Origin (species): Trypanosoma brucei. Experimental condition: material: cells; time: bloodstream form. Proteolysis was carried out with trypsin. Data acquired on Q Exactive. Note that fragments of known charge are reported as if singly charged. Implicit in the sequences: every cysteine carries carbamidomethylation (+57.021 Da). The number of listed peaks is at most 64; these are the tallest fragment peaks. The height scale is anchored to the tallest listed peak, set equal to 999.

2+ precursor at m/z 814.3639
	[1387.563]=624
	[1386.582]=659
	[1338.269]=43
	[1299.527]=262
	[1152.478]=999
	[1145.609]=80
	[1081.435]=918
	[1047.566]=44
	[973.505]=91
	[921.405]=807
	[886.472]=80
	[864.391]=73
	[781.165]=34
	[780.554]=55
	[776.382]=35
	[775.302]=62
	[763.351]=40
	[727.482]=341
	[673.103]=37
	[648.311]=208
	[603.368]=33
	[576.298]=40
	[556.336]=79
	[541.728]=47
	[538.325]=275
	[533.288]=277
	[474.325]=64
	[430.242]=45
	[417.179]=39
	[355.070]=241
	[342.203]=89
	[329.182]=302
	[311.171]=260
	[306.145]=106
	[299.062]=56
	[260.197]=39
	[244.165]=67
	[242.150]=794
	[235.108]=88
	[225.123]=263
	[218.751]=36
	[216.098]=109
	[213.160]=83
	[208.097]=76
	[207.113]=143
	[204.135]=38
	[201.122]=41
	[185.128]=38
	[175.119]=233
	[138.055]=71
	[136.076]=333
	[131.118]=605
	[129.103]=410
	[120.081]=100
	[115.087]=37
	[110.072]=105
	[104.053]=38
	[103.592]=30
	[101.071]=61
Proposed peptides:
1. LQSFACGTDDMQVR - 99%
Formula: C66H106N20O24S2
Calculated monoisotopic mass: 1626.7130 Da
Bond coverage: 10 of 13
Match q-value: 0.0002
Protein match: Coatomer subunit beta' (36E18.25, Q586P1)
Residues whose order the peaks leave open: L1-Q2, M11-V13
Annotation: immonium Q (101.07), immonium M (104.05), immonium F (120.08), y_1 (175.12), internal SF-CO (207.11), internal QS (216.10), b_2-NH3 (225.12), internal SF (235.11), b_2 (242.15), internal SFA (306.15), b_3-H2O (311.17), b_3 (329.18), y_4 (533.29), y_5 (648.31), y_6 (763.35), y_7 (864.39), y_8 (921.41), y_9 (1081.44), y_10 (1152.48), y_11 (1299.53), y_12 (1386.58)